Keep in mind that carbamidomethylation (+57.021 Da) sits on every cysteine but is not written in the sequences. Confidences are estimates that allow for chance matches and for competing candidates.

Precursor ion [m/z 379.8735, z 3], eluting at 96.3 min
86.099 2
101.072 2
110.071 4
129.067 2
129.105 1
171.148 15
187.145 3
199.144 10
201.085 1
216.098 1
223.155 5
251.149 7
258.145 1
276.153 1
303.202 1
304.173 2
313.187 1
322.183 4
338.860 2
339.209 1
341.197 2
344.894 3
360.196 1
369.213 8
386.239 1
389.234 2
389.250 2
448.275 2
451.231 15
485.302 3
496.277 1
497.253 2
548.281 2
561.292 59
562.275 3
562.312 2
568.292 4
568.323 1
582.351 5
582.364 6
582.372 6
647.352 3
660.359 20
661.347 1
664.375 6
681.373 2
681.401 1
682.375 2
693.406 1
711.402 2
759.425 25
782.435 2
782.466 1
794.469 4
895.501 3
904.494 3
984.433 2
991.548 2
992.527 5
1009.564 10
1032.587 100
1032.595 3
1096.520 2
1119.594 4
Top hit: GANTLIAHQGR, probability 90%
Modifications: none | Theoretical neutral mass: 1136.6051 Da | Error: -5.6 ppm | Cleavages seen: 7 of 10 | Organism: Helicobacter pylori | Order not shown by the fragments: G1-A2, Q9-R11
Ion assignments:
86.099 2 Imm-L/I
101.072 2 a2
110.071 4 Imm-H
129.067 2 b2
129.105 1 ?
171.148 15 ?
187.145 3 ?
199.144 10 ?
201.085 1 ?
216.098 1 ?
223.155 5 ?
251.149 7 ?
258.145 1 ?
276.153 1 ?
303.202 1 ?
304.173 2 ?
313.187 1 ?
322.183 4 ?
338.860 2 ?
339.209 1 ?
341.197 2 y6^2+
344.894 3 ?
360.196 1 y3
369.213 8 ?
386.239 1 ?
389.234 2 ?
389.250 2 ?
448.275 2 ?
451.231 15 ?
485.302 3 ?
496.277 1 y9-H2O^2+
497.253 2 y4
548.281 2 ?
561.292 59 ?
562.275 3 ?
562.312 2 ?
568.292 4 y5
568.323 1 ?
582.351 5 ?
582.364 6 ?
582.372 6 ?
647.352 3 ?
660.359 20 ?
661.347 1 ?
664.375 6 ?
681.373 2 y6
681.401 1 ?
682.375 2 ?
693.406 1 ?
711.402 2 ?
759.425 25 ?
782.435 2 ?
782.466 1 ?
794.469 4 y7
895.501 3 y8
904.494 3 ?
984.433 2 ?
991.548 2 y9-H2O
992.527 5 y9-NH3
1009.564 10 y9
1032.587 100 ?
1032.595 3 ?
1096.520 2 ?
1119.594 4 ?

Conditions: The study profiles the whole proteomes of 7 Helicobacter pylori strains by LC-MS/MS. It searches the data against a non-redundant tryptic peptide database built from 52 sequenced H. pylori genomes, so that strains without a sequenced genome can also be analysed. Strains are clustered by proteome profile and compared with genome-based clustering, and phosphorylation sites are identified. The protease used was trypsin.